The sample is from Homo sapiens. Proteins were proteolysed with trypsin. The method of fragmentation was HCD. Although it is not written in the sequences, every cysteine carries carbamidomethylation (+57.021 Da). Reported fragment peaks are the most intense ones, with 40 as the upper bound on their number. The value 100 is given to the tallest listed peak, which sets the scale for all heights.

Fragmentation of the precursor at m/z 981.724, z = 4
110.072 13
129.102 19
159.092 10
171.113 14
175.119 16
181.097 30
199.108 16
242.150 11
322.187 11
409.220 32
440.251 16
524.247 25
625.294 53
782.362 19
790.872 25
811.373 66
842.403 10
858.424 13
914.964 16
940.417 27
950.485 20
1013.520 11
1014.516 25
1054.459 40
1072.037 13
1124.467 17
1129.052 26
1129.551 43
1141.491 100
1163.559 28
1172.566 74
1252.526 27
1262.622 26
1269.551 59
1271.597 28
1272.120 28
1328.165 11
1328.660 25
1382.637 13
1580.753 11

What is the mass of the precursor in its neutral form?
Result 3922.867 Da; calc: (m/z − 1.00728) × 4.

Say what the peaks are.
110.072 Imm-H
159.092 Imm-W
171.113 PT-CO internal
175.119 y1
181.097 PT-H2O internal
199.108 PT internal
242.150 LQ internal
322.187 y2
409.220 y3
440.251 PTLQ internal
524.247 y4
625.294 y5
782.362 y13-NH3^2
790.872 y13^2
811.373 y6
858.424 b15^2
914.964 b16^2
940.417 y7
950.485 b17^2
1013.520 b9
1014.516 b18^2
1054.459 y8
1124.467 y9-NH3
1129.052 b20^2
1129.551 b20^2 isotope
1141.491 y9
1163.559 b21-H2O^2
1172.566 b21^2
1252.526 y10-NH3
1262.622 b23-H2O^2
1269.551 y10
1328.165 b24^2
1328.660 b24^2 isotope
1382.637 y11

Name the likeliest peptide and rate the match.
- KPPLFNMNAMSALYHIAQNDSPTLQSNEWTDSFR, probability 99%

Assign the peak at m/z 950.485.
m/z 950.485 represents b17^2, namely the first 17 residues (KPPLFNMNAMSALYHIA), charge 2+.

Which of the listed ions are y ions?
y1, y2, y3, y4, y5, y6, y7, y8, y9, y10, y11 and y13.

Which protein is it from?
Serine/threonine-protein kinase TAO3 (TAOK3, Q9H2K8), residues 218 to 251.

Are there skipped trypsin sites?
It has none.